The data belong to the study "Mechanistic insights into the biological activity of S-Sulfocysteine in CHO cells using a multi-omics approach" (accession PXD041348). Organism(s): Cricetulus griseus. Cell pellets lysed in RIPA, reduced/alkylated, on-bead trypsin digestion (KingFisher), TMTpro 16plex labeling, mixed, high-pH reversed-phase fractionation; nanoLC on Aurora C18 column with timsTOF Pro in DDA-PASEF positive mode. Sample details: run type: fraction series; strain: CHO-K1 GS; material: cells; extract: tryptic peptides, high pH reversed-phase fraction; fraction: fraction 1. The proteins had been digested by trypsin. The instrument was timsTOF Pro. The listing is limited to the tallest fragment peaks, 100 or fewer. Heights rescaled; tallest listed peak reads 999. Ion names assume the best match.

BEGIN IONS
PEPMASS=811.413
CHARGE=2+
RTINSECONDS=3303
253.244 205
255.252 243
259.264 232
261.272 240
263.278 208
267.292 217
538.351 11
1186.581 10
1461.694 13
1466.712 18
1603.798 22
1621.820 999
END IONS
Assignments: y(2) 538.351 | y(8) 1186.581 | precursor 1621.820
Sequence: (tmtpro)-MSSSEEESK(tmtpro)
Probability: 0.90
Mods: a TMTpro tag on the N-terminus and a TMTpro tag on K9
Formula: C54[13C]14H114N12[15N]4O26S
Matched intensity: 42%
Bonds covered: 2 of 8
Precursor neutral mass: 1620.811 Da